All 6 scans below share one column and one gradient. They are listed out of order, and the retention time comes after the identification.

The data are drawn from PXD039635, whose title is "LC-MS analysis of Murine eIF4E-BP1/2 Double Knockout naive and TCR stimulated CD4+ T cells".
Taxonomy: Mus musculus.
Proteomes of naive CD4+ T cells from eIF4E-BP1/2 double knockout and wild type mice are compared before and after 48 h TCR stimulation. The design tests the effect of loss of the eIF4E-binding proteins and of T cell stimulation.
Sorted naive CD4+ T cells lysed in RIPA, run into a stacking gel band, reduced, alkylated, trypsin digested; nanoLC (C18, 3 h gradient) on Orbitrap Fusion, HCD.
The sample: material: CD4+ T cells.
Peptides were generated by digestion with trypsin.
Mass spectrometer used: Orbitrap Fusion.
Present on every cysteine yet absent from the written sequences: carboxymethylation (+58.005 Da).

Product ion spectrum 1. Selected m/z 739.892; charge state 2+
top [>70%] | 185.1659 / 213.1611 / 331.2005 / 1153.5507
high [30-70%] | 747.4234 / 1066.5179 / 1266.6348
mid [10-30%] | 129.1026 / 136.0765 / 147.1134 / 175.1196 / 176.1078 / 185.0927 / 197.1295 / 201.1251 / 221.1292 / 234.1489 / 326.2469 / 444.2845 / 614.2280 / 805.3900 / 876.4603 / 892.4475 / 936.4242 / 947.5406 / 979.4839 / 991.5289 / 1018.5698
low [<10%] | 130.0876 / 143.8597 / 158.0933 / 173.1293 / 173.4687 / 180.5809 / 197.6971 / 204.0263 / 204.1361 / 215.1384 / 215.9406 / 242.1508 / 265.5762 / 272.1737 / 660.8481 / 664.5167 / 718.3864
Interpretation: VILSSSSSCLLPSK (99%)
Fragment ions: 129.1026 [y1-H2O] | 130.0876 [y1-NH3] | 147.1134 [y1] | 173.1293 [int. LS-CO] | 185.0927 [int. PS] | 185.1659 [a2] | 201.1251 [int. LS] | 213.1611 [b2] | 234.1489 [y2] | 326.2469 [b3] | 331.2005 [y3] | 444.2845 [y4] | 718.3864 [y6] | 892.4475 [y8] | 979.4839 [y9] | 1066.5179 [y10] | 1153.5507 [y11] | 1266.6348 [y12]
Recorded at 60.5 min

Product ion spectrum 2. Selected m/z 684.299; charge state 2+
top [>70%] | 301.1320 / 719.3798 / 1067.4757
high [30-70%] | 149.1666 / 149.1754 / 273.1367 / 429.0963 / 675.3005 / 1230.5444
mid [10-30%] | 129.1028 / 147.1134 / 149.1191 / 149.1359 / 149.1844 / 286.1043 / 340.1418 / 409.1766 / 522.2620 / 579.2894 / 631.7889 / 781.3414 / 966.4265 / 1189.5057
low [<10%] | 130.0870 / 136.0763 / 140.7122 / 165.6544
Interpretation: HYTNASDGLCTK (99%)
Fragment ions: 129.1028 [y1-H2O] | 130.0870 [y1-NH3] | 136.0763 [imm Y] | 147.1134 [y1] | 273.1367 [a2] | 301.1320 [b2] | 409.1766 [y3] | 522.2620 [y4] | 579.2894 [y5] | 675.3005 [p-H2O(2+)] | 781.3414 [y7] | 966.4265 [y9] | 1067.4757 [y10] | 1230.5444 [y11]
Recorded at 23.6 min

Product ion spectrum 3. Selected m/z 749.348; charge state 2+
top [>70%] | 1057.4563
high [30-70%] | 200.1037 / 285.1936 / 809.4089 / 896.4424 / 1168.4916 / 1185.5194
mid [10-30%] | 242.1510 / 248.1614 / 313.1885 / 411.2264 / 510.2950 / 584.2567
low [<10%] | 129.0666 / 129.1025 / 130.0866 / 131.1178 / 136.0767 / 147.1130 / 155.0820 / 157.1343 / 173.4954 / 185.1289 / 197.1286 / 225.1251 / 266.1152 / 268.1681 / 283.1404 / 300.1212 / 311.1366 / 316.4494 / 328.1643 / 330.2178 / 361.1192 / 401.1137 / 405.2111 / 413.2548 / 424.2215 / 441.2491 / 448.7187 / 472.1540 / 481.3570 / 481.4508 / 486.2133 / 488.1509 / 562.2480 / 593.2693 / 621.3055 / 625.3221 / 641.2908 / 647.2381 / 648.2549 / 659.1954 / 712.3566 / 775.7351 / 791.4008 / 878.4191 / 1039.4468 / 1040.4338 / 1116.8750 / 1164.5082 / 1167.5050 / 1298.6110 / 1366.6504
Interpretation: AGALQCSPSDVYTK (99%)
Fragment ions: 129.0666 [b2] | 129.1025 [y1-H2O] | 130.0866 [y1-NH3] | 136.0767 [imm Y] | 147.1130 [y1] | 157.1343 [int. AL-CO] | 185.1289 [int. AL] | 200.1037 [b3] | 242.1510 [int. LQ] | 248.1614 [y2] | 285.1936 [a4] | 300.1212 [int. PSD] | 313.1885 [b4] | 405.2111 [y7(2+)] | 411.2264 [y3] | 413.2548 [a5] | 424.2215 [b5-NH3] | 441.2491 [b5] | 448.7187 [y8(2+)] | 510.2950 [y4] | 584.2567 [b6-H2O] | 593.2693 [y10(2+)] | 625.3221 [y5] | 641.2908 [y11-NH3(2+)] | 712.3566 [y6] | 791.4008 [y7-H2O] | 809.4089 [y7] | 896.4424 [y8] | 1039.4468 [y9-H2O] | 1040.4338 [y9-NH3] | 1057.4563 [y9] | 1167.5050 [y10-H2O] | 1168.4916 [y10-NH3] | 1185.5194 [y10] | 1298.6110 [y11]
Recorded at 44.5 min

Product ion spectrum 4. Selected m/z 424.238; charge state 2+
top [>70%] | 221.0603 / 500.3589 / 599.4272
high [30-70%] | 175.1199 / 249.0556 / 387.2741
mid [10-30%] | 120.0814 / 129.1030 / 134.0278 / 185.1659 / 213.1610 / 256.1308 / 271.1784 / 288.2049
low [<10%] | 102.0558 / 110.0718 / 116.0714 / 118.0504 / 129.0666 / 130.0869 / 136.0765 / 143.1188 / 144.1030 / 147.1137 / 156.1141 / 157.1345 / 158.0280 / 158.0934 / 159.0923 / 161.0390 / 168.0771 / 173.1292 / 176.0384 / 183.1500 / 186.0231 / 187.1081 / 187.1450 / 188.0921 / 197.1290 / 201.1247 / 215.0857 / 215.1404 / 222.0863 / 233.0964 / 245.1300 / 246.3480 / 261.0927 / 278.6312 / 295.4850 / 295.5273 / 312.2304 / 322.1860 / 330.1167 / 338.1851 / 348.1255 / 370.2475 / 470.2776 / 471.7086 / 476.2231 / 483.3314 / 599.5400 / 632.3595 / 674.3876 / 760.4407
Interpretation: SCVIVIR (90%); or SCVIVLR (5%)
Leucine and isoleucine cannot be told apart here.
Fragment ions for the first candidate: 158.0934 [y1-NH3] | 175.1199 [y1] | 185.1659 [int. VI-CO] | 213.1610 [int. VI] | 221.0603 [a2] | 233.0964 [int. CV-CO] | 249.0556 [b2] | 261.0927 [int. CV] | 271.1784 [y2-NH3] | 288.2049 [y2] | 312.2304 [int. VIV] | 330.1167 [b3-H2O] | 348.1255 [b3] | 370.2475 [y3-NH3] | 387.2741 [y3] | 483.3314 [y4-NH3] | 500.3589 [y4] | 599.4272 [y5] | 760.4407 [y6]
Recorded at 48.7 min

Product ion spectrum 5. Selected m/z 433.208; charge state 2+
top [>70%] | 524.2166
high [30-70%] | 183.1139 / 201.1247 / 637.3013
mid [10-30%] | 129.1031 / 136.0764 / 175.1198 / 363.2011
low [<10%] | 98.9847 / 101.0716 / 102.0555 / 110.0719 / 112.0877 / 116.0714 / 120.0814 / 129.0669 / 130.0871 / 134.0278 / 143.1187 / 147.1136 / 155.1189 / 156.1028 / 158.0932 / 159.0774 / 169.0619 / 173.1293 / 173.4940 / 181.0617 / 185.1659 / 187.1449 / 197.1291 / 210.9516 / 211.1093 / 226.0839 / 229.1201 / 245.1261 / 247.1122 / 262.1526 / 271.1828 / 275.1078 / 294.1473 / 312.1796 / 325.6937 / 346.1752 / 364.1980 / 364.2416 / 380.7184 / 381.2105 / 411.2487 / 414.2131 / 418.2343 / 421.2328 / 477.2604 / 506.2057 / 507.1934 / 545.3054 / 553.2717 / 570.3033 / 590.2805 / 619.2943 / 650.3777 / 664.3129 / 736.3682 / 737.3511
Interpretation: EVICTSR (99%)
Fragment ions: 102.0555 [a1] | 112.0877 [imm R-NH3] | 158.0932 [y1-NH3] | 175.1198 [y1] | 201.1247 [a2] | 211.1093 [b2-H2O] | 229.1201 [b2] | 245.1261 [y2-NH3] | 247.1122 [int. IC-CO] | 262.1526 [y2] | 275.1078 [int. IC] | 346.1752 [y3-NH3] | 363.2011 [y3] | 506.2057 [y4-H2O] | 507.1934 [y4-NH3] | 524.2166 [y4] | 619.2943 [y5-H2O] | 637.3013 [y5] | 736.3682 [y6]
Recorded at 24.7 min

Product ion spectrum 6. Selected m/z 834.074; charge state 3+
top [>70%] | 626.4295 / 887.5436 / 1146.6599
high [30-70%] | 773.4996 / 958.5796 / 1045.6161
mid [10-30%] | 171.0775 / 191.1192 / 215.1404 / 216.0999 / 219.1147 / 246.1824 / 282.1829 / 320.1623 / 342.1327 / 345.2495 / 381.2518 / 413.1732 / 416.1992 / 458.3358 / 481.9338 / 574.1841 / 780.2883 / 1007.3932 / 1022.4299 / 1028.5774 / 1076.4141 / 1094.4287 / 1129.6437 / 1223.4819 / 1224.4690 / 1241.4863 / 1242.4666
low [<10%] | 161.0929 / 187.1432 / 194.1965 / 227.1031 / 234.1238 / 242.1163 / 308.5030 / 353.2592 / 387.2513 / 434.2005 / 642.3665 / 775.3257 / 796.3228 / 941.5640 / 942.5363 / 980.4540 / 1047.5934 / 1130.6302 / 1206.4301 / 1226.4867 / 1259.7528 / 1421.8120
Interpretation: AFTNPEDACSFITSANFPALVVK (99%)
Fragment ions: 191.1192 [a2] | 215.1404 [int. IT] | 216.0999 [int. TN] | 219.1147 [b2] | 227.1031 [int. PE] | 246.1824 [y2] | 282.1829 [int. PAL] | 320.1623 [b3] | 342.1327 [int. PED] | 345.2495 [y3] | 381.2518 [int. PALV] | 387.2513 [y7(2+)] | 413.1732 [int. PEDA] | 416.1992 [b4-H2O] | 434.2005 [b4] | 458.3358 [y4] | 574.1841 [int. PEDAC] | 626.4295 [y6] | 773.4996 [y7] | 775.3257 [b7] | 887.5436 [y8] | 941.5640 [y9-NH3] | 958.5796 [y9] | 1007.3932 [b9] | 1028.5774 [y10-NH3] | 1045.6161 [y10] | 1076.4141 [b10-H2O] | 1094.4287 [b10] | 1129.6437 [y11-NH3] | 1146.6599 [y11] | 1223.4819 [b11-H2O] | 1224.4690 [b11-NH3] | 1241.4863 [b11] | 1259.7528 [y12]
Recorded at 98.5 min